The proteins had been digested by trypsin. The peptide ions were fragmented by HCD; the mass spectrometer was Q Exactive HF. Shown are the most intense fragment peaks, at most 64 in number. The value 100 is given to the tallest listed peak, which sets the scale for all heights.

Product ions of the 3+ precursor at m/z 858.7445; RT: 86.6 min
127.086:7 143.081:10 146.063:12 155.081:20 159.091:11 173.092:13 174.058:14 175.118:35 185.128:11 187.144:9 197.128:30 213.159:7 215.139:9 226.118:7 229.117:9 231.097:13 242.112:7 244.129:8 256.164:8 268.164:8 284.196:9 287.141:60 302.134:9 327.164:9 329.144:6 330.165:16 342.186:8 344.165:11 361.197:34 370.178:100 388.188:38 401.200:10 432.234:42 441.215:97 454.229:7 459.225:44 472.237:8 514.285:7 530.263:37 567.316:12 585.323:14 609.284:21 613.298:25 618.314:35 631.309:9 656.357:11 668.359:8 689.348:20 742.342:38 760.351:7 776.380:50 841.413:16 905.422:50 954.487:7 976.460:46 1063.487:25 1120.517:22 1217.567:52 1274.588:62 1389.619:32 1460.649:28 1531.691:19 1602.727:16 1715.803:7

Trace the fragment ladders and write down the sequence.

The precursor's neutral mass is 2573.212 Da, given m/z 858.7445 and charge 3+.

y series from the C-terminal end, starting value H2O + H+ (19.018):
y1 175.118: +156.100 = R
y2 361.197: +186.079 = W
y3 432.234: +71.037 = A
y4 618.314: +186.080 = W
y5 689.348: +71.034 = A
y6 776.380: +87.032 = S
y7 905.422: +129.042 = E
y8 976.460: +71.038 = A
y9 1063.487: +87.027 = S
y10 1120.517: +57.030 = G
y11 1217.567: +97.050 = P
y12 1274.588: +57.021 = G
y13 1389.619: +115.031 = D
y14 1460.649: +71.030 = A
y15 1531.691: +71.042 = A
y16 1602.727: +71.036 = A
y17 1715.803: +113.076 = L/I
From the last y ion to the intact peptide (MH+): 858.42 = a gap that this step does not resolve

The b-ion series, read from the N-terminus, with a start of 1.007 (one proton):
b1 174.058: +173.051 = M with the terminal +42.01
b2 287.141: +113.083 = L/I
b3 388.188: +101.047 = T
b4 459.225: +71.037 = A
b5 530.263: +71.038 = A
b6 631.309: +101.046 = T
b7 760.351: +129.042 = E

Across the two ladders, b 760.351 to the complement of y 1715.803: 99.07 = V

We match the spectrum to [Acetyl]-MLTAATEVLAAADGPGSAESAWAWR, calculated mass 2573.222 Da. The masses do not tell L from I, so that choice is not read from the ladders.

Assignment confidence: very strong
Ion assignments:
  127.086 internal GP-28
  143.081 internal AA
  146.063 a1
  155.081 internal GP
  159.091 immonium W
  173.092 internal TA
  174.058 b1
  175.118 y1
  185.128 internal LA
  187.144 internal LT-28
  197.128 internal LT-18
  213.159 internal VL
  215.139 internal LT
  226.118 internal TAA-18
  229.117 internal EV
  231.097 internal TE
  242.112 internal PGS
  244.129 internal TAA
  256.164 internal LAA
  284.196 internal VLA
  287.141 b2
  302.134 internal ATE
  329.144 internal AAAD
  330.165 internal TEV
  361.197 y2
  370.178 b3-18
  388.188 b3
  401.200 internal ATEV
  432.234 y3
  441.215 b4-18
  459.225 b4
  530.263 b5
  609.284 y11(2+)
  613.298 b6-18
  618.314 y4
  631.309 b6
  689.348 y5
  742.342 b7-18
  760.351 b7
  776.380 y6
  841.413 b8-18
  905.422 y7
  954.487 b9-18
  976.460 y8
  1063.487 y9
  1120.517 y10
  1217.567 y11
  1274.588 y12
  1389.619 y13
  1460.649 y14
  1531.691 y15
  1602.727 y16
  1715.803 y17